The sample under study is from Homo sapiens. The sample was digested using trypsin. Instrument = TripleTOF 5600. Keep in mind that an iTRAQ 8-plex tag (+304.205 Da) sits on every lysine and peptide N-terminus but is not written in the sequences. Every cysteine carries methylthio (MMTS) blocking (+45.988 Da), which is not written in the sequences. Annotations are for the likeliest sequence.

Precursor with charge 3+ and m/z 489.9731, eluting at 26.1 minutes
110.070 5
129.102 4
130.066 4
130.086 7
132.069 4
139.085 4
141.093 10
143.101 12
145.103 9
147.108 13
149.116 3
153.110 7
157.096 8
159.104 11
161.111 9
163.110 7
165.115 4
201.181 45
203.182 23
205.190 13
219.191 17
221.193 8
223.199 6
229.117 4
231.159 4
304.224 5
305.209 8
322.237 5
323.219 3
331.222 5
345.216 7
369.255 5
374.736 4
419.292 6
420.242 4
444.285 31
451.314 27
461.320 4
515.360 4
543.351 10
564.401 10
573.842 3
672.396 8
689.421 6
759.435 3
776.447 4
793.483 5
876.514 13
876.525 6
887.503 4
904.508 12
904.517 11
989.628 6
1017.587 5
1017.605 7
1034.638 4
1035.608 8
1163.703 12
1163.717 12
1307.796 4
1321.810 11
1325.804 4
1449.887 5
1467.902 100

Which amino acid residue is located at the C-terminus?
K, that is, lysine.

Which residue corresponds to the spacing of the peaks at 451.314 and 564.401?
The residue matching the gap of 113.087 is leucine or isoleucine (L/I), residue mass 113.084.

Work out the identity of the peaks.
231.159 = b1^2, 345.216 = b3^2, 451.314 = y1, 461.320 = b1, 543.351 = b2-17, 564.401 = y2, 672.396 = b3-17, 689.421 = b3, 759.435 = b4-17, 776.447 = b4, 876.514 = a5, 887.503 = b5-17, 904.517 = b5, 1017.605 = b6, 1467.902 = precursor

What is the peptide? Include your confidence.
RVESQLK (highly likely)

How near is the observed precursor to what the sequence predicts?
theoretical_mz=489.9750; error=-3.8 ppm.

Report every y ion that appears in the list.
y1 and y2.

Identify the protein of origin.
Aspartate aminotransferase, mitochondrial (GOT2, P00505), residues 303 to 309.

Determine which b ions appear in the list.
b1, b3, b4, b5 and b6.